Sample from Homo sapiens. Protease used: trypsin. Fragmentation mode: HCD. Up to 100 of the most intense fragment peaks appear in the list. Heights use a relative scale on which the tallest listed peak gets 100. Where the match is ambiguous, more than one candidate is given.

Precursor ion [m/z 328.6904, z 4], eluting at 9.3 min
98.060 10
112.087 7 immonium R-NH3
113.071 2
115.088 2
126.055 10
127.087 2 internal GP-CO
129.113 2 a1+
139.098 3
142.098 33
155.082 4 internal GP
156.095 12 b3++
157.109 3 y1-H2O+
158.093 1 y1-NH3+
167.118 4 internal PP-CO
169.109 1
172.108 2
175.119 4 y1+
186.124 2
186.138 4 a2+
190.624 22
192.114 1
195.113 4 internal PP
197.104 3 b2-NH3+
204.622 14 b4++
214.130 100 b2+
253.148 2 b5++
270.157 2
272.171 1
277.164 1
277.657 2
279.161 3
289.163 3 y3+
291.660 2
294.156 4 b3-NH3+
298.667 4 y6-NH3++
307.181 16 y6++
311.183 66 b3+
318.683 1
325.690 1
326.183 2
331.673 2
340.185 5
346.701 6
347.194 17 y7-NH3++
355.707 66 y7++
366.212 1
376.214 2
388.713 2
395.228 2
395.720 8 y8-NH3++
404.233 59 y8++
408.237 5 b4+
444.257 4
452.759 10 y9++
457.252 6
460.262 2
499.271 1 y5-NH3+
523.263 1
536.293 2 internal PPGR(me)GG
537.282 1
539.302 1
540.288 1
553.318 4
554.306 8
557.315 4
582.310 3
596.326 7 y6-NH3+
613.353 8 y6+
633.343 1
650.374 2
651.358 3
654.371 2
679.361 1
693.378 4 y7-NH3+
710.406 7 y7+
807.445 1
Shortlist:
1) RGPPPPPPGR(me)GGR - 0.99
Modified residues: methylation on R10 | Formula: C57H94N22O14 | Theoretical neutral mass: 1310.7320 Da | Explained intensity: 73% | Bonds covered: 8 of 12 | Source protein: Heterogeneous nuclear ribonucleoprotein K (HNRNPK, P61978) | Precursor neutral mass: 1310.732 Da | Residues whose order the peaks leave open: R1-G2, P8-R10